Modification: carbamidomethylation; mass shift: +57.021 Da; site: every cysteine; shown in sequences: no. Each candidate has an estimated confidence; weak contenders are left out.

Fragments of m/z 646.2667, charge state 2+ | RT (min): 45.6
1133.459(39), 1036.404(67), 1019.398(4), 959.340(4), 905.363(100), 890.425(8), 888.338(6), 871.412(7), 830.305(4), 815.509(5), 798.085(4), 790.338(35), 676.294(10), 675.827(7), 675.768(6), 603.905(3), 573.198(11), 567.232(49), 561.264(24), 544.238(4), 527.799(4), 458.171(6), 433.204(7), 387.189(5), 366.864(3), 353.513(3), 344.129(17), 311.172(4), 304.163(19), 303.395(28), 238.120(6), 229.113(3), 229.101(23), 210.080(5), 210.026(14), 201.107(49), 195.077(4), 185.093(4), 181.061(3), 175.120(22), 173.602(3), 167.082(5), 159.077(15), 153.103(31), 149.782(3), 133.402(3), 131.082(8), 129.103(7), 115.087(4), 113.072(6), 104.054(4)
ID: ASPMDNDQEER
How sure: high, 99%
Runners-up: none close
Formula: C49H78N16O23S; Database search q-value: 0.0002; Protein: Caseinolytic protease chaperone subunit, isoform C (ClpX, A0A0B4LID7); Location: 500-510; Termini: one end was not made by the enzyme; Residues the ladder does not order: A1-S2
Matched peaks:
mz,ion
104.054,Imm-M
131.082,a2
159.077,b2
167.082,int SP-H2O
175.120,y1
185.093,int SP
201.107,int PM-CO
229.101,int PM
238.120,b3-H2O
304.163,y2
344.129,int PMD
433.204,y3
458.171,int PMDN
544.238,y4-NH3
561.264,y4
567.232,y9^2+
573.198,int PMDND
676.294,y5
790.338,y6
888.338,y7-NH3
905.363,y7
1036.404,y8
1133.459,y9

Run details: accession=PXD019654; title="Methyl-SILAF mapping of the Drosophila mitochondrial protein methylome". Material from Drosophila melanogaster was analysed. The digestion used trypsin. Precursors were fragmented using HCD.